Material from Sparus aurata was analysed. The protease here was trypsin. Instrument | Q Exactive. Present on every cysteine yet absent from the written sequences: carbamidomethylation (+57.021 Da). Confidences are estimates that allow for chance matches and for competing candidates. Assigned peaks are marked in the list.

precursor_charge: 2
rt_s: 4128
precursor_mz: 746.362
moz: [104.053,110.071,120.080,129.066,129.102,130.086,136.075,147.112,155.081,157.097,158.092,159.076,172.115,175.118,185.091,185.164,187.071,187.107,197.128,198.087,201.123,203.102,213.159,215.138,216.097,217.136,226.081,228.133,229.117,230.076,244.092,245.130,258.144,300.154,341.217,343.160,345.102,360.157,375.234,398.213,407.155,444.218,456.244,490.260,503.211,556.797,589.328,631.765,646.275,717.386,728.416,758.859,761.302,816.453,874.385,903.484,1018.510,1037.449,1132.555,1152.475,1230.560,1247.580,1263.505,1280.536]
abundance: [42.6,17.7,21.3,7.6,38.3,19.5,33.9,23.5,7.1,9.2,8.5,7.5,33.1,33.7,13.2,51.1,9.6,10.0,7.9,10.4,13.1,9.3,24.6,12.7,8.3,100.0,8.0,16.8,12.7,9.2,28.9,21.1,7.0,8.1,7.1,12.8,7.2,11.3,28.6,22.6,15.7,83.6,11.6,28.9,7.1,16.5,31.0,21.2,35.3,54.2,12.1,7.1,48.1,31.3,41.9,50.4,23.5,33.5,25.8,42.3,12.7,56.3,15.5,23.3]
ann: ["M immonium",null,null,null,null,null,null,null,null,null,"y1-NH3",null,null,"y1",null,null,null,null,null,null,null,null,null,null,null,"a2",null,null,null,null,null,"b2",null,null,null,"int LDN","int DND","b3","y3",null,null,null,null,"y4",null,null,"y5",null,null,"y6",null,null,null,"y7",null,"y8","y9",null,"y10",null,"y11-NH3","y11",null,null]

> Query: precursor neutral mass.
Applying (m/z − 1.00728) × 2 yields 1490.709 Da.

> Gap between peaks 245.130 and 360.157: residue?
Taking the difference yields 115.027, in agreement with aspartate (D), residue mass 115.027.

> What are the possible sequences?
MLDNDSVQVDSIR (99%)

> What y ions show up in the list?
y1, y3, y4, y5, y6, y7, y8, y9, y10 and y11.

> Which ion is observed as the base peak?
Peak at m/z 217.136, assigned a2: the first 2 residues (ML), charge 1+, minus CO.

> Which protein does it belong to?
CCR4-NOT transcription complex subunit 3 (CNOT3, A0A671XBX2), residues 203 to 215.